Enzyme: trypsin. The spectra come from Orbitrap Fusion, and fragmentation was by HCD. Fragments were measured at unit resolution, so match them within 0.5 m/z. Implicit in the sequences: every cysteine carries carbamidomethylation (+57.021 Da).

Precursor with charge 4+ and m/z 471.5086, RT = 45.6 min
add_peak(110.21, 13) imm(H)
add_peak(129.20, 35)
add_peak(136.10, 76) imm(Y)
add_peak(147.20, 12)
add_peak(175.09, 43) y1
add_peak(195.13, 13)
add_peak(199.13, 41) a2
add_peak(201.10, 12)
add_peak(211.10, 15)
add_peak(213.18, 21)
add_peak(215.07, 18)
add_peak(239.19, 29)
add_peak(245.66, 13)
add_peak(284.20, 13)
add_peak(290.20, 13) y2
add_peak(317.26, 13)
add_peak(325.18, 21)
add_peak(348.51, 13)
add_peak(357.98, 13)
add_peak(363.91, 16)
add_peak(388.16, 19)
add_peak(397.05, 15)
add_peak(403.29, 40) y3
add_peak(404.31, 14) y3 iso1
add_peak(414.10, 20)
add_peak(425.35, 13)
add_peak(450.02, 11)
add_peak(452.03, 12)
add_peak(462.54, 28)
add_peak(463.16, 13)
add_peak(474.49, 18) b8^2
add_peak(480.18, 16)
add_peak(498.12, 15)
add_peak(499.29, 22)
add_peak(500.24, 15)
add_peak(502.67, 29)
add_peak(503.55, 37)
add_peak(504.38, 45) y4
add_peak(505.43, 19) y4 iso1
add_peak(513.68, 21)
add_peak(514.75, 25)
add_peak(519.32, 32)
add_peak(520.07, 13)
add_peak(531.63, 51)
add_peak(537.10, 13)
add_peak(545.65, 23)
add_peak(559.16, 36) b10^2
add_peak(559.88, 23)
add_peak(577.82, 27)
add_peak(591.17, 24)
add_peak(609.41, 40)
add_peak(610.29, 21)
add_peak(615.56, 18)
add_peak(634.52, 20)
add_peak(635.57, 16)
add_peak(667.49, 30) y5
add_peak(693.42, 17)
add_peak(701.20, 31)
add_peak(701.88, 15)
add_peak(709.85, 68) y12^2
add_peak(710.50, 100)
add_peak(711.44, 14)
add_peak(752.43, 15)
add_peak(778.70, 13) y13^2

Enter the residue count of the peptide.
It contains 16 residues.

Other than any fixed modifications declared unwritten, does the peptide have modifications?
No, none to report.

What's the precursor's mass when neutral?
1882.005 Da, where the mass equals 4 times (m/z − 1.00728).

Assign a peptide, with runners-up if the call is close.
LLTHPDRNGIVYTLDR (confidence 99%)

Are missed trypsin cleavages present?
1 altogether: after R7.